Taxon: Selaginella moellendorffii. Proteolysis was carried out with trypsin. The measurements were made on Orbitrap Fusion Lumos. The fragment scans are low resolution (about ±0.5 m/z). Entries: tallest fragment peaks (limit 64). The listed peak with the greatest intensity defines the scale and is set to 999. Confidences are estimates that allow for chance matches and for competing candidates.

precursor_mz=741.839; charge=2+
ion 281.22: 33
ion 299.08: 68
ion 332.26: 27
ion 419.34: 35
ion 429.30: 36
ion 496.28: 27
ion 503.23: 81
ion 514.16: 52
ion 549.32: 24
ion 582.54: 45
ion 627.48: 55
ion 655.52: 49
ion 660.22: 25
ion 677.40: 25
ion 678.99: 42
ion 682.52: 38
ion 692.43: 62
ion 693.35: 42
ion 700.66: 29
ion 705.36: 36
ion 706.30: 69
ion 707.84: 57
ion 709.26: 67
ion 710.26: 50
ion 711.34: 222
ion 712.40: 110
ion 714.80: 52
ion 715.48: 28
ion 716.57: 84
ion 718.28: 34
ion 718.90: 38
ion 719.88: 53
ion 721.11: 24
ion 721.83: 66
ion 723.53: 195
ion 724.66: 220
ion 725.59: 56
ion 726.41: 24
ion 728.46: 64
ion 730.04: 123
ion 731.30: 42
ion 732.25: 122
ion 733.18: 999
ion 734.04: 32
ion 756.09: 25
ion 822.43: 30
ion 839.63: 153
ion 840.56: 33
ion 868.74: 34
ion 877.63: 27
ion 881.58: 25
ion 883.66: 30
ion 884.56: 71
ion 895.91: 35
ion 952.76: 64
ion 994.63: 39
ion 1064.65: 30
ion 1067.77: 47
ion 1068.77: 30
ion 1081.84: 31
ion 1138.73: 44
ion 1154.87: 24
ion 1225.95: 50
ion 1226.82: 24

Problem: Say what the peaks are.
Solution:
y3	332.26
y4	419.34
a5	503.23
y5	582.54
b6-NH3	627.48
y6	711.34
y6 M+1	712.40
p-H2O++	733.18
y7	839.63
y7 M+1	840.56
b8-H2O	883.66
b8-NH3	884.56
y8	952.76
b9	1064.65
y9	1067.77
y9 M+1	1068.77
y10	1154.87

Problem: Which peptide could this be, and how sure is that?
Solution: QEASDLQEYSNAK, near certain

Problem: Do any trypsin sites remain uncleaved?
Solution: No.

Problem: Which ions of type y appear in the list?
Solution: y3, y4, y5, y6, y7, y8, y9 and y10.